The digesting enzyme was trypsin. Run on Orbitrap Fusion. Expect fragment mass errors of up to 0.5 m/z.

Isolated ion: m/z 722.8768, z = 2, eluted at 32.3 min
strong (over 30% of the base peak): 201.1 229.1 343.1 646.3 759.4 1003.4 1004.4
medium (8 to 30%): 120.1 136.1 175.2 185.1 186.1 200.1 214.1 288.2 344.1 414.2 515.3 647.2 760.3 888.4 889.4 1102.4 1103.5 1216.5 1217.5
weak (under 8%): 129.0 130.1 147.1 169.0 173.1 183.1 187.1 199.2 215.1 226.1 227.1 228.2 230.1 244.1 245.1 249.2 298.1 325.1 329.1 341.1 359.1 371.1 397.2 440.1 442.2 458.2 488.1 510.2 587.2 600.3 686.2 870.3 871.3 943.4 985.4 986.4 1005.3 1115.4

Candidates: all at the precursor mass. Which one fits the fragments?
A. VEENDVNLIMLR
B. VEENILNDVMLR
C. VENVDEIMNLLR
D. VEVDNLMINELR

Candidate C.

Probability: 99%
Peak labels:
175.2 → y1 +R
288.2 → y2 +L
515.3 → y4 +NL
646.3 → y5 +M
759.4 → y6 +I
888.4 → y7 +E
1003.4 → y8 +D
1102.4 → y9 +V
1216.5 → y10 +N
229.1 → b2 +VE
343.1 → b3 +N
442.2 → b4 +V
686.2 → b6 +DE
985.4 → y8-18
325.1 → b3-18
201.1 → a2
414.2 → a4
647.2 → y5 iso1
760.3 → y6 iso1
889.4 → y7 iso1
1004.4 → y8 iso1
1103.5 → y9 iso1
1217.5 → y10 iso1